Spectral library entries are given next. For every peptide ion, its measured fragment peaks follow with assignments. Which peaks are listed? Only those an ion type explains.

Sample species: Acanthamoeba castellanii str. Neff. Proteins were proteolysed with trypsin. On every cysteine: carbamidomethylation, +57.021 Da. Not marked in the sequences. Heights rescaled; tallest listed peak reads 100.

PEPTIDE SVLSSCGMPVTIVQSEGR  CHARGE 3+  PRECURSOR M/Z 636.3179
ion at 102.056, 4.3 = imm E; ion at 104.053, 9.6 = imm M; ion at 133.043, 5.9 = imm C(cam); ion at 159.113, 40.1 = a2; ion at 169.134, 17.8 = int(PV-CO);
ion at 173.128, 8.7 = int(LS-CO); ion at 175.119, 14.3 = y1; ion at 185.165, 6.2 = int(VL-CO); ion at 187.108, 32.0 = b2; ion at 187.144, 10.4 = int(TI-CO);
ion at 197.129, 10.2 = int(PV); ion at 201.124, 13.4 = int(LS); ion at 213.160, 6.7 = int(VL); ion at 215.139, 12.9 = int(TI); ion at 218.060, 4.2 = int(CG);
ion at 228.135, 4.9 = int(VQ); ion at 232.140, 15.1 = y2; ion at 280.166, 14.9 = int(PVT-H2O); ion at 298.177, 10.7 = int(PVT); ion at 300.193, 9.1 = b3;
ion at 305.092, 5.1 = int(SCG); ion at 361.183, 6.6 = y3; ion at 448.216, 38.2 = y4; ion at 558.264, 11.9 = y5-H2O; ion at 559.251, 17.5 = y5-NH3;
ion at 576.275, 68.3 = y5; ion at 675.343, 100.0 = y6; ion at 691.310, 4.6 = b7; ion at 788.426, 41.3 = y7; ion at 804.331, 13.8 = b8-H2O;
ion at 822.347, 13.5 = b8; ion at 889.476, 78.3 = y8; ion at 988.534, 13.4 = y9; ion at 1067.578, 9.1 = y10-H2O; ion at 1085.598, 94.4 = y10
ID confidence: near certain

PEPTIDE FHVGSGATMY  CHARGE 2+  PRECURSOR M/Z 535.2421
ion at 104.053, 100.0 = imm M; ion at 110.072, 34.4 = imm H; ion at 120.081, 40.9 = imm F; ion at 129.103, 49.9 = int(VG-CO); ion at 136.076, 62.9 = imm Y;
ion at 157.098, 5.4 = int(VG); ion at 182.081, 81.1 = y1; ion at 205.100, 10.7 = int(TM-CO); ion at 233.096, 6.5 = int(TM); ion at 237.135, 5.5 = int(HV);
ion at 257.139, 5.7 = a2; ion at 284.138, 9.3 = b6-H2O++; ion at 285.135, 63.9 = b2; ion at 313.122, 19.8 = y2; ion at 384.203, 36.6 = b3;
ion at 441.229, 5.4 = b4; ion at 528.256, 10.5 = b5; ion at 567.267, 8.2 = b6-H2O; ion at 585.276, 11.3 = b6; ion at 628.319, 9.8 = a7;
ion at 638.301, 3.5 = b7-H2O; ion at 656.315, 44.3 = b7; ion at 729.367, 15.8 = a8; ion at 739.352, 98.9 = b8-H2O; ion at 757.361, 67.8 = b8;
ion at 860.402, 4.3 = a9; ion at 870.390, 12.9 = b9-H2O; ion at 888.396, 15.7 = b9
ID confidence: near certain